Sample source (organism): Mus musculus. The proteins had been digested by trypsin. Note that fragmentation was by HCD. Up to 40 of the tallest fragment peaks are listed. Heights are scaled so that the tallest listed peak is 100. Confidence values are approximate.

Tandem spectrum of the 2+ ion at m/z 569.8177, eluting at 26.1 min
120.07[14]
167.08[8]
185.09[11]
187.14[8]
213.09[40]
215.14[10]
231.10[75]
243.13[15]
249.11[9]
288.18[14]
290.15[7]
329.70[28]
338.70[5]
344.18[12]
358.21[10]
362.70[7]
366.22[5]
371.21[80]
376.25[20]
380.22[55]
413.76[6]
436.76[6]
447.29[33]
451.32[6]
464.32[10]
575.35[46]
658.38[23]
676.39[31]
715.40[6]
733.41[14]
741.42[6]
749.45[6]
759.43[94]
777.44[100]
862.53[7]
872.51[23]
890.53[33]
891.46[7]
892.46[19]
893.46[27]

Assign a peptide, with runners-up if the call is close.
- (tmtpro)-AAQTTIET (firm, 99%)

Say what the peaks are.
120.07  y1
187.14  internal TI-CO
215.14  internal TI
231.10  y2-H2O
243.13  internal IE
249.11  y2
344.18  y3-H2O
376.25  b1
447.29  b2
575.35  b3
658.38  b4-H2O
676.39  b4
749.45  a5
759.43  b5-H2O
777.44  b5
862.53  a6
872.51  b6-H2O
890.53  b6

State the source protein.
FRY like transcription coactivator (Fryl, F8VQ05), residues 2890 to 2897.

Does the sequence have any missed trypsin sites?
Missed cleavages: none.

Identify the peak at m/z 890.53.
The identity of the m/z 890.53 peak is b6: the first 6 residues (AAQTTI), charge 1+.

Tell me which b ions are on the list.
b1, b2, b3, b4, b5 and b6.